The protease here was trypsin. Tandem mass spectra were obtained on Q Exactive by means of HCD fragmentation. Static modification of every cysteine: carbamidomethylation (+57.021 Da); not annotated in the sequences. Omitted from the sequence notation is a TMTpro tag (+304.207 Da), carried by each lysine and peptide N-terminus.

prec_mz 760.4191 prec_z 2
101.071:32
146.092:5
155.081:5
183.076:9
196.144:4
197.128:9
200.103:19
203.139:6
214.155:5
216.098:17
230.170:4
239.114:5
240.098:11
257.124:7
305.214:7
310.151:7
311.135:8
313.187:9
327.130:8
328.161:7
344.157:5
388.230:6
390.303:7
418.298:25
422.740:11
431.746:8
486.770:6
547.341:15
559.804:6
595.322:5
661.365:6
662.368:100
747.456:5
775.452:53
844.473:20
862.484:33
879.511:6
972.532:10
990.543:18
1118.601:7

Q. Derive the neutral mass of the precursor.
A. 1518.824 Da. Working: subtract the proton mass 1.00728 from the m/z, then multiply by 2.

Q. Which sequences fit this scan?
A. IEDLSQQAQLA
Chance of being right: 99%

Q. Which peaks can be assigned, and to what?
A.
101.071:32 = imm. Q
146.092:5 = ?
155.081:5 = ?
183.076:9 = ?
196.144:4 = ?
197.128:9 = ?
200.103:19 = internal QA
203.139:6 = y2
214.155:5 = ?
216.098:17 = internal SQ
230.170:4 = ?
239.114:5 = ?
240.098:11 = ?
257.124:7 = internal QQ
305.214:7 = intact tag
310.151:7 = ?
311.135:8 = ?
313.187:9 = y3-H2O
327.130:8 = ?
328.161:7 = internal QQA
344.157:5 = internal SQQ
388.230:6 = ?
390.303:7 = a1
418.298:25 = b1
422.740:11 = ?
431.746:8 = ?
486.770:6 = ?
547.341:15 = b2
559.804:6 = ?
595.322:5 = ?
661.365:6 = ?
662.368:100 = b3
747.456:5 = a4
775.452:53 = b4
844.473:20 = b5-H2O
862.484:33 = b5
879.511:6 = ?
972.532:10 = b6-H2O
990.543:18 = b6
1118.601:7 = b7

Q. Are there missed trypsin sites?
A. Zero.

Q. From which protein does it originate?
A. Nascent polypeptide-associated complex subunit alpha (NACA, Q13765), residues 128 to 138.

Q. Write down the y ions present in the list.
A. y2.

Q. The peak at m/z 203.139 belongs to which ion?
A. Peak at m/z 203.139, assigned y2: the last 2 residues (LA), charge 1+.